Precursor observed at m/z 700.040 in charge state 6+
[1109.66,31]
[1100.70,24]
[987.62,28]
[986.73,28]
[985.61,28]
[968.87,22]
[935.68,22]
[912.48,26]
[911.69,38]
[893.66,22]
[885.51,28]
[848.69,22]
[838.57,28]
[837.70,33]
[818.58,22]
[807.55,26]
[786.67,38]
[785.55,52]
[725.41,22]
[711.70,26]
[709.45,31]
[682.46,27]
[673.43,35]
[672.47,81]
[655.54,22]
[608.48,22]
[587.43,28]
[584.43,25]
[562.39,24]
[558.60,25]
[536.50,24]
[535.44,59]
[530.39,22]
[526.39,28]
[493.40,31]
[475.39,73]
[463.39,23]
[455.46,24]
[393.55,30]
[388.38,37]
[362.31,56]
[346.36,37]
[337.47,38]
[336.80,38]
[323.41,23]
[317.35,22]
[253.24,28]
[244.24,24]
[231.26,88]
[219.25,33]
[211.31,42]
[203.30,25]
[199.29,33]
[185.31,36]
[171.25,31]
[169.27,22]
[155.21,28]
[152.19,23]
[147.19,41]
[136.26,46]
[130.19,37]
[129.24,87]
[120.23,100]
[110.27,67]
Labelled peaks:
147.19 y1 +K
317.35 y3 +GL
388.38 y4 +A
535.44 y5 +F
672.47 y6 +H
336.80 y6++
785.55 y7 +I
393.55 y7++
985.61 y9 +TV
1100.70 y10 +D
711.70 y13++ +HAI
837.70 y15++ +HD
171.25 b2 +LG
493.40 b5 +GKH
346.36 b7++ +PT
911.69 b17++
129.24 y1-H2O
655.54 y6-NH3
475.39 b5-H2O
562.39 b11++ or a6
110.27 H immonium
120.23 F immonium
536.50 y5 iso1
673.43 y6 iso1
Likeliest peptide: LGGKHPTFVEGDIRNEALMTEILHDHAIDTVIHFAGLK (0.90)
Theoretical neutral mass: 4194.1684 Da
Explained intensity: 46%

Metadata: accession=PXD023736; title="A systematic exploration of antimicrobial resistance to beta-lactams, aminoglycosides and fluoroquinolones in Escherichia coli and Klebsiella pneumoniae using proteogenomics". Origin (species): Escherichia coli. Sample details: material: cell pellet; medium: Mueller-Hinton II broth; time: overnight culture. The proteins had been digested by trypsin. Instrument and fragmentation method: Orbitrap Fusion Lumos, HCD. Low-resolution MS/MS; allow 0.5 m/z on fragment masses.